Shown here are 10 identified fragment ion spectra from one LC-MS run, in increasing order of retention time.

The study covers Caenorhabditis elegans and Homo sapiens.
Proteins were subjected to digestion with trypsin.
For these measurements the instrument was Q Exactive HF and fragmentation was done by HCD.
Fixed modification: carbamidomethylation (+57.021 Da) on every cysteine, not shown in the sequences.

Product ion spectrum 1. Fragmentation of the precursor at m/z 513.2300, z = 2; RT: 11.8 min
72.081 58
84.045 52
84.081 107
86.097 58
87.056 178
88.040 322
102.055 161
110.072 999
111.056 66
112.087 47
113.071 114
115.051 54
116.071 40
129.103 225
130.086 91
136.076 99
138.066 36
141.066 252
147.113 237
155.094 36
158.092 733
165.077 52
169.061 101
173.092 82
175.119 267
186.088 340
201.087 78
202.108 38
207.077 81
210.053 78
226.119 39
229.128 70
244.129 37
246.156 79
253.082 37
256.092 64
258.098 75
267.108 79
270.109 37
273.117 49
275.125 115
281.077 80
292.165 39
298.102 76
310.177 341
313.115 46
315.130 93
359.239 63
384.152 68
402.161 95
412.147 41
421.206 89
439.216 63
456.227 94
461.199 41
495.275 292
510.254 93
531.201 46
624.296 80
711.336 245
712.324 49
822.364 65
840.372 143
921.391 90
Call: NAESNAEYK (very high, 99%)
Elemental formula: C42H64N12O18; Source protein: Large ribosomal subunit protein uL22 (rpl-17, Q9BL19); Location: 99-107; Taxon: Caenorhabditis elegans
Ion assignments: {"y1": 147.113, "y2": 310.177, "y3": 439.216, "y4": 510.254, "y5": 624.296, "y6": 711.336, "y7": 840.372, "b2": 186.088, "b3": 315.130, "b4": 402.161, "y1-H2O": 129.103, "y1-NH3": 130.086, "y2-H2O": 292.165, "y3-H2O": 421.206, "y7-H2O": 822.364, "b2-NH3": 169.061, "b3-NH3": 298.102, "b4-H2O": 384.152, "a1": 87.056, "a2": 158.092, "int. SNA": 273.117, "imm. E-H2O": 84.045, "imm. K-NH3": 84.081, "imm. E": 102.055, "imm. Y": 136.076}

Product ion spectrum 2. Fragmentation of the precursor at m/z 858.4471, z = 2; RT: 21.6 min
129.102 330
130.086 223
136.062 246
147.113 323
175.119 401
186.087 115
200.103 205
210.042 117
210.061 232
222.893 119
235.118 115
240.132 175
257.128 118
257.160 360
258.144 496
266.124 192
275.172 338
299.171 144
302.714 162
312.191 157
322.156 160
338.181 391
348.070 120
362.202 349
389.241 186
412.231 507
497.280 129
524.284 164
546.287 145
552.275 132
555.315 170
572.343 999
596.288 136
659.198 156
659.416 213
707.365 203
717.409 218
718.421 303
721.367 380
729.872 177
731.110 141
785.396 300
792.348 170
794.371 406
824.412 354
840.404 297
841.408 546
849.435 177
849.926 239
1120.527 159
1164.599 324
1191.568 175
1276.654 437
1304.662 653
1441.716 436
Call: LAETHPDRAEAIHQK (high, 90%)
Elemental formula: C73H118N24O24; Source protein: Spectrin alpha chain (spc-1, Q21408); Location: 338-352; Taxon: Caenorhabditis elegans
Ion assignments: {"y1": 147.113, "y2": 275.172, "y3": 412.231, "y10": 1164.599, "b5": 552.275, "b10": 1120.527, "b11": 1191.568, "b11^2": 596.288, "b12": 1304.662, "b13": 1441.716, "b13^2": 721.367, "b14^2": 785.396, "y1-H2O": 129.102, "y1-NH3": 130.086, "y2-H2O": 257.160, "y2-NH3": 258.144, "a5": 524.284, "precursor-H2O^2": 849.435, "precursor-NH3^2": 849.926}

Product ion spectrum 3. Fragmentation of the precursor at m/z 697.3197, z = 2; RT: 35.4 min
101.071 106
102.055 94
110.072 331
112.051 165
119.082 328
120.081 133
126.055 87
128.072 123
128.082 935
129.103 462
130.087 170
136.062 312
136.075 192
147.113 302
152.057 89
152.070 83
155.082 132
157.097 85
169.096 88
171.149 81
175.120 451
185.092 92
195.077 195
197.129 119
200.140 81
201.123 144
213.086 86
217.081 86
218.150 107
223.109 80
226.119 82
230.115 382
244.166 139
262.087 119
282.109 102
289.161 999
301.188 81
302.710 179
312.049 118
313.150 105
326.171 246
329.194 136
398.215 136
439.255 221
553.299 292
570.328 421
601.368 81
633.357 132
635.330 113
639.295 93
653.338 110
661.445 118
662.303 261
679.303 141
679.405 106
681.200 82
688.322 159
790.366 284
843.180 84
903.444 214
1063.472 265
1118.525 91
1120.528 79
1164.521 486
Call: TQTCIQNCVNR (very high, 99%)
Elemental formula: C53H92N20O20S2; Source protein: Mitochondrial import inner membrane translocase subunit Tim8 (ddp-1, Q9N408); Location: 53-63; Taxon: Caenorhabditis elegans
Ion assignments: {"y1": 175.120, "y2": 289.161, "y5": 662.303, "y6": 790.366, "y7": 903.444, "y8": 1063.472, "y9": 1164.521, "b2": 230.115, "b2-NH3": 213.086, "b3-H2O": 313.150, "precursor-H2O^2": 688.322, "imm. Q": 101.071}

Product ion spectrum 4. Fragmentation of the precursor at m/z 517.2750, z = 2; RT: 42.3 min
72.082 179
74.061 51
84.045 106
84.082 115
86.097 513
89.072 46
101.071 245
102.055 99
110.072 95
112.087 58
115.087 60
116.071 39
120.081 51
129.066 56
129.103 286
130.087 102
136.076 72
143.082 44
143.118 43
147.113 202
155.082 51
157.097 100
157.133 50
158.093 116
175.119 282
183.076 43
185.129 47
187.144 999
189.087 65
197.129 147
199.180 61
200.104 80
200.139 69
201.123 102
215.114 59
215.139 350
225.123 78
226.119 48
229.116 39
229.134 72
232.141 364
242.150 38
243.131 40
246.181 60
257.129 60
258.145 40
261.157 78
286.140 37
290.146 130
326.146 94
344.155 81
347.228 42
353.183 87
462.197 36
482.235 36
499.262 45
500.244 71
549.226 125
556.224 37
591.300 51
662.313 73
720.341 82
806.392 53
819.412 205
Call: TIVEEDTVK (very high, 99%)
Elemental formula: C44H76N10O18; Source protein: Histone-lysine N-methyltransferase set-18 (set-18, Q8I4F7); Location: 312-320; Taxon: Caenorhabditis elegans
Ion assignments: {"y1": 147.113, "y2": 246.181, "y3": 347.228, "y5": 591.300, "y6": 720.341, "y7": 819.412, "b2": 215.139, "y1-H2O": 129.103, "y1-NH3": 130.087, "b2-H2O": 197.129, "a1": 74.061, "a2": 187.144, "int. TV": 201.123, "imm. V": 72.082, "imm. E-H2O": 84.045, "imm. K-NH3": 84.082, "imm. L/I": 86.097, "imm. E": 102.055}

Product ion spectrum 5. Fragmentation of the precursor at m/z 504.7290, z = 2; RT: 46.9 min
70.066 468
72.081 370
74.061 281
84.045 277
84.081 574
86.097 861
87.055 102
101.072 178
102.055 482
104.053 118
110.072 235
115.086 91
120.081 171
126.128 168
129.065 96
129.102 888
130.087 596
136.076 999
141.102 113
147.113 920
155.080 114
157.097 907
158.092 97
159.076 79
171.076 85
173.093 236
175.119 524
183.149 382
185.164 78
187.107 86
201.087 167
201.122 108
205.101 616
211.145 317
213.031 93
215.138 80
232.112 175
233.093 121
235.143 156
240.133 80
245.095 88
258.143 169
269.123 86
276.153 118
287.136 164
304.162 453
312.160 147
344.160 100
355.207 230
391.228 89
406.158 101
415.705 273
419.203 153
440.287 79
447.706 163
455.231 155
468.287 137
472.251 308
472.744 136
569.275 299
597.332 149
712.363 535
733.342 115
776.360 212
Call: TMDELPM[+15.9949]R (high, 90%)
Elemental formula: C40H69N11O15S2; Source protein: Pescadillo homolog (lpd-7, Q95Y89); Location: 443-450; Taxon: Caenorhabditis elegans
Ion assignments: {"y1": 175.119, "y3": 419.203, "y6": 776.360, "b2": 233.093, "y1-NH3": 158.092, "y3-CH4SO": 355.207, "y5-CH4SO": 597.332, "y6-CH4SO": 712.363, "a1": 74.061, "a2": 205.101, "imm. P": 70.066, "imm. E-H2O": 84.045, "imm. L/I": 86.097, "imm. E": 102.055, "imm. M": 104.053}

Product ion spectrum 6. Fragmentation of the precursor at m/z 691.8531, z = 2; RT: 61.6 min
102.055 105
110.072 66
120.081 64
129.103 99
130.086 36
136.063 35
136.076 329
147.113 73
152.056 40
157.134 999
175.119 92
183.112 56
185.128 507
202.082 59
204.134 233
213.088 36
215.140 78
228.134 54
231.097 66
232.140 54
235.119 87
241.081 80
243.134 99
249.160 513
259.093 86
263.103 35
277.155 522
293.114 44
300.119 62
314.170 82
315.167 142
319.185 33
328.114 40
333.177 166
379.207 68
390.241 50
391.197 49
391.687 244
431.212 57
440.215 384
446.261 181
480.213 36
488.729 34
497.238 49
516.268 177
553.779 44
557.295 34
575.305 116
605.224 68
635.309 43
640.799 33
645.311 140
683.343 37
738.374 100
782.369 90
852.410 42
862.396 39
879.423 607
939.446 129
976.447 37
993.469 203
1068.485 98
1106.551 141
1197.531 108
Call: LYLNPHEHFGR (very high, 99%)
Elemental formula: C64H91N19O16; Source protein: ATP synthase subunit e, mitochondrial (CELE_F44E5.1, Q9XU97); Location: 18-28; Taxon: Caenorhabditis elegans
Ion assignments: {"y1": 175.119, "y2": 232.140, "y3": 379.207, "y4": 516.268, "y5": 645.311, "y6": 782.369, "y6^2": 391.687, "y7": 879.423, "y7^2": 440.215, "y8": 993.469, "y8^2": 497.238, "y9": 1106.551, "y9^2": 553.779, "y10^2": 635.309, "b2": 277.155, "b3": 390.241, "y7-NH3": 862.396, "y7-H2O^2": 431.212, "y8-NH3": 976.447, "y8-NH3^2": 488.729, "a2": 249.160, "precursor-NH3^2": 683.343, "int. LN": 228.134, "int. PH": 235.119, "int. YLN": 391.197, "imm. E": 102.055, "imm. H": 110.072, "imm. F": 120.081, "imm. Y": 136.076}
Apparently also in the isolation window: ALEESNYELEGK (2+, m/z 691.33): y1 147.113, b2 185.128, y2 204.134, b3 314.170, y3 333.177, y4 446.261, y5 575.305, y7 852.410, y8 939.446, y9 1068.485, y10 1197.531

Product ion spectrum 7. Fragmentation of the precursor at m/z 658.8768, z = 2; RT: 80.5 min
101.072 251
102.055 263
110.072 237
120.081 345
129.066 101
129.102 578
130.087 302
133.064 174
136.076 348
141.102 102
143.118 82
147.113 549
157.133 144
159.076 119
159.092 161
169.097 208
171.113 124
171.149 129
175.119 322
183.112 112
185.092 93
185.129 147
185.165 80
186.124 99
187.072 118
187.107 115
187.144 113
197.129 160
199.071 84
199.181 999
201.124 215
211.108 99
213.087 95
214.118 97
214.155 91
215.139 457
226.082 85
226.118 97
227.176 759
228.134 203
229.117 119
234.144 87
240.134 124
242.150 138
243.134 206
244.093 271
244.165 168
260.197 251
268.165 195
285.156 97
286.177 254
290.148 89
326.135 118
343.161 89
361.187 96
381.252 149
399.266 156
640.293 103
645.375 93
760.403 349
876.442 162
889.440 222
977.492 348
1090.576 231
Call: ILITDANSQTLK (high, 90%)
Elemental formula: C57H101N15O20; Source protein: CDK5RAP1-like protein (F25B5.5, Q09316); Location: 527-538; Taxon: Caenorhabditis elegans
Ion assignments: {"y1": 147.113, "y2": 260.197, "y8": 876.442, "y9": 977.492, "y10": 1090.576, "b2": 227.176, "y1-H2O": 129.102, "y1-NH3": 130.087, "a2": 199.181, "imm. Q": 101.072}

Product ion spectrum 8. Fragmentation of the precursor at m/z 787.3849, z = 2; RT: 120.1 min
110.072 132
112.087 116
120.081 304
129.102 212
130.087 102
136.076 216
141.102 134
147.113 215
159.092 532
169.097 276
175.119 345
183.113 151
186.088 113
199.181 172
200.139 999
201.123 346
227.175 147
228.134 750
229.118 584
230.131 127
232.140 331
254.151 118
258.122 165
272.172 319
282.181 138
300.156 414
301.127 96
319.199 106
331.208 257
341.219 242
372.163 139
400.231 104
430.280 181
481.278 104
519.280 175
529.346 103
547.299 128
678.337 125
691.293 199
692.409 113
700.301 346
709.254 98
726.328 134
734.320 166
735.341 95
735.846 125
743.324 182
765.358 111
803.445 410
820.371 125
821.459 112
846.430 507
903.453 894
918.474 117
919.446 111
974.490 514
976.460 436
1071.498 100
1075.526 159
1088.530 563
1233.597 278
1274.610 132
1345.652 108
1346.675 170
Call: VEAWNAGPAMFQPR (very high, 99%)
Elemental formula: C71H104N20O19S; Source protein: Mitochondrial Ribosomal Protein, Small (mrps-34, Q21601); Location: 201-214; Taxon: Caenorhabditis elegans
Ion assignments: {"y1": 175.119, "y2": 272.172, "y3": 400.231, "y4": 547.299, "y5": 678.337, "y7": 846.430, "y8": 903.453, "y9": 974.490, "y10": 1088.530, "y11": 1274.610, "y12": 1345.652, "b2": 229.118, "b3": 300.156, "y10-NH3": 1071.498, "a2": 201.123, "imm. R-NH3": 112.087, "imm. F": 120.081, "imm. W": 159.092}
Apparently also in the isolation window: NILSAVGVDADAETAK (2+, m/z 787.41): y1 147.113, b2 228.134, y3 319.199, b3 341.219, y5 519.280, y8 820.371, y10 976.460, y11 1075.526, y13 1233.597, y14 1346.675

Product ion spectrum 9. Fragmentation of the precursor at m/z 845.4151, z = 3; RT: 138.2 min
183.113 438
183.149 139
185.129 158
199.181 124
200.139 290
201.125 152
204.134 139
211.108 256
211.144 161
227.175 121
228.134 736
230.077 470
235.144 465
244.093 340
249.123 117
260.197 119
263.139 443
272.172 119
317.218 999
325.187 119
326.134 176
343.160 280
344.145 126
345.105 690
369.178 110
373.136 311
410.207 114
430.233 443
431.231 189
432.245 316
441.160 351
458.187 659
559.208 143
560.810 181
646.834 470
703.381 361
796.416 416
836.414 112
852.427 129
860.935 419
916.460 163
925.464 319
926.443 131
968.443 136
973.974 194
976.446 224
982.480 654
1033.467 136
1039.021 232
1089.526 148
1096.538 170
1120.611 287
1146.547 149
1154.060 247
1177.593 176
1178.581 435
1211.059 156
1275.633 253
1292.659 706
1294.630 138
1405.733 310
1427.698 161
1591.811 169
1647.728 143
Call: INDDINEEWIGDQSRFAVDGLK (very high, 99%)
Elemental formula: C110H168N30O39; Source protein: NADH-ubiquinone oxidoreductase 75 kDa subunit, mitochondrial (nuo-5, Q9N4Y8); Location: 280-301; Taxon: Caenorhabditis elegans
Ion assignments: {"y2": 260.197, "y3": 317.218, "y4": 432.245, "y10": 1120.611, "y10^2": 560.810, "y12": 1292.659, "y12^2": 646.834, "y13": 1405.733, "y13^2": 703.381, "y14": 1591.811, "y14^2": 796.416, "y15^2": 860.935, "y16^2": 925.464, "y17^2": 982.480, "y18^2": 1039.021, "y19^2": 1096.538, "y20^2": 1154.060, "y21^2": 1211.059, "b2": 228.134, "b3": 343.160, "b4": 458.187, "y12-NH3": 1275.633, "y15-NH3^2": 852.427, "y16-H2O^2": 916.460, "y17-NH3^2": 973.974, "b2-NH3": 211.108, "b3-NH3": 326.134, "b4-NH3": 441.160, "a2": 200.139, "int. ND": 230.077, "int. NE": 244.093, "int. DDI": 344.145, "int. NDD": 345.105, "int. NEE": 373.136}

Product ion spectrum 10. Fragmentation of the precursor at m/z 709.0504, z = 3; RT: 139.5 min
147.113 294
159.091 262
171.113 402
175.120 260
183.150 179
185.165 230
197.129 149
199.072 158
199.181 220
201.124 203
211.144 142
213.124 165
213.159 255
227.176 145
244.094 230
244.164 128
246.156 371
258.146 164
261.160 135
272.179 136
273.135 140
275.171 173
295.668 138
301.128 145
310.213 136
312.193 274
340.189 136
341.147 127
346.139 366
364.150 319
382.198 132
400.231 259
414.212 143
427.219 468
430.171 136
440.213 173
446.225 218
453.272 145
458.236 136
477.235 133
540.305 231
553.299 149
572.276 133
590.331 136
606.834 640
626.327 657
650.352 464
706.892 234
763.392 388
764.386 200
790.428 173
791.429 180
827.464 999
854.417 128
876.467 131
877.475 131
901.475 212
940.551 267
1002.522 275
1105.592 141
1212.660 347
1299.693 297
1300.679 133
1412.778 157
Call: AVENWIISPLTGERIPSDK (high, 90%)
Elemental formula: C95H153N25O30; Source protein: Pre-RNA processing 21 (prp-21, G5ECL3); Location: 344-362; Taxon: Caenorhabditis elegans
Ion assignments: {"y1": 147.113, "y4": 446.225, "y8": 901.475, "y9": 1002.522, "y11": 1212.660, "y11^2": 606.834, "y12": 1299.693, "y12^2": 650.352, "y13": 1412.778, "y13^2": 706.892, "b2": 171.113, "int. PLT": 312.193, "int. NWI": 414.212, "int. ENW": 430.171, "imm. W": 159.091}